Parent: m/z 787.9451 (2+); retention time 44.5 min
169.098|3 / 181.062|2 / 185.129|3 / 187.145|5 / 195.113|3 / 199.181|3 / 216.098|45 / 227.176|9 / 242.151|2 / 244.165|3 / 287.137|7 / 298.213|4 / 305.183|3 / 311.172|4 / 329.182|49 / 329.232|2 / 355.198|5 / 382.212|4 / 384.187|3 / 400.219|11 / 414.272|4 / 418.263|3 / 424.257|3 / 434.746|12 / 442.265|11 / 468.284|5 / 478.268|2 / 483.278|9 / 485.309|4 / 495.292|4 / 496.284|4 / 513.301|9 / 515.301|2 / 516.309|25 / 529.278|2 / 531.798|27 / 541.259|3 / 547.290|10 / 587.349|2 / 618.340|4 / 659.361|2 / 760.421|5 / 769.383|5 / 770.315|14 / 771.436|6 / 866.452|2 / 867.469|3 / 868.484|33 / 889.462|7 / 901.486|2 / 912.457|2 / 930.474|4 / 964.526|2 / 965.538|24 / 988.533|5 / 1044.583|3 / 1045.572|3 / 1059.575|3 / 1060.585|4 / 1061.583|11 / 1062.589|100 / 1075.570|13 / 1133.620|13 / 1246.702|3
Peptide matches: {"SQLLAPPPPSAPPGNK[+4.0251]": "99%"}
Formula: C71H111[2H]4N19O21; Precursor error: -0.6 ppm; Share of listed intensity explained: 75%; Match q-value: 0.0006; Protein: YLP motif-containing protein 1 (YLPM1, P49750); Residues: 242-257; Taxon: Homo sapiens; Residues whose order the peaks leave open: S1-Q2, P9-S10, P12-K16
Peak identities: {"y5": 516.309, "y6": 587.349, "y8": 771.436, "y9": 868.484, "y9++": 434.746, "y10": 965.538, "y10++": 483.278, "y11": 1062.589, "y11++": 531.798, "y12": 1133.620, "y13": 1246.702, "b2": 216.098, "b3": 329.182, "b4": 442.265, "b5": 513.301, "b10": 988.533, "b11": 1059.575, "y11-H2O": 1044.583, "y11-NH3": 1045.572, "b3-H2O": 311.172, "b4-H2O": 424.257, "b5-H2O": 495.292, "b5-NH3": 496.284, "a4": 414.272, "a5": 485.309, "int. AP": 169.098, "int. LA": 185.129, "int. PP": 195.113, "int. LL-CO": 199.181, "int. LL": 227.176, "int. QL": 242.151, "int. LLA": 298.213, "int. PPPPSA": 547.290}

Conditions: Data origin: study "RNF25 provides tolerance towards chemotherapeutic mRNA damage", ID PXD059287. Taxon: Homo sapiens. Recorded for this sample: strain: HAP1; material: cells; dose: 5 µM; time: 4 hours; extract: diGly (ubiquitin remnant) peptide enrichment. Digestion protease: trypsin. The mass spectrometer used was Q Exactive Plus, with HCD as the fragmentation method.